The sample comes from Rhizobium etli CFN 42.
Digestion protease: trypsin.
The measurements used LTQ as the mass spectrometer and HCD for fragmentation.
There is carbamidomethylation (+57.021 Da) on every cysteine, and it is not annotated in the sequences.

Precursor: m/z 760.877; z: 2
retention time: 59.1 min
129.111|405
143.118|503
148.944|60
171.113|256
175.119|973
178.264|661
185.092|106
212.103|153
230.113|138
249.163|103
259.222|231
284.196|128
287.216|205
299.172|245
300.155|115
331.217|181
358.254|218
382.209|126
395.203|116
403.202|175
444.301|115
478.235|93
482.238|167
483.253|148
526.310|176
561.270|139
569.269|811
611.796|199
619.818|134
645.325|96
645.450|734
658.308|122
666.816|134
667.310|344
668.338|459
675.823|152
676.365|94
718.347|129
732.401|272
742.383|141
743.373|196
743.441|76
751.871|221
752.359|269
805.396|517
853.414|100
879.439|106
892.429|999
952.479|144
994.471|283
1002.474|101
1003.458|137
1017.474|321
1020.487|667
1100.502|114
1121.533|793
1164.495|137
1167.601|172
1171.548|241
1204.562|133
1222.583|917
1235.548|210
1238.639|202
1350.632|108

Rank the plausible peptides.
GLQTTQSHVSSGYR, very high, 99%

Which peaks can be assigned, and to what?
175.119 = y1, 395.203 = y3, 482.238 = y4, 569.269 = y5, 668.338 = y6, 805.396 = y7, 403.202 = y7^2, 892.429 = y8, 1020.487 = y9, 1121.533 = y10, 561.270 = y10^2, 1222.583 = y11, 611.796 = y11^2, 1350.632 = y12, 675.823 = y12^2, 171.113 = b2, 299.172 = b3, 853.414 = b8, 952.479 = b9, 1002.474 = y9-18, 1003.458 = y9-17, 1204.562 = y11-18, 666.816 = y12-18^2, 667.310 = y12-17^2, 382.209 = b4-18, 483.253 = b5-18, 143.118 = a2, 751.871 = parent-18^2, 752.359 = parent-17^2, 212.103 = int QT-18, 230.113 = int QT

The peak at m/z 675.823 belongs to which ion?
The identity of the m/z 675.823 peak is y12^2: the last 12 residues (QTTQSHVSSGYR), charge 2+.

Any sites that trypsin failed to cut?
There are none.

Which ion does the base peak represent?
m/z 892.429 is due to y8, that is, the last 8 residues (SHVSSGYR), charge 1+.

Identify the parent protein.
Flagellin (flaCch2, Q2KCF0), residues 23 to 36.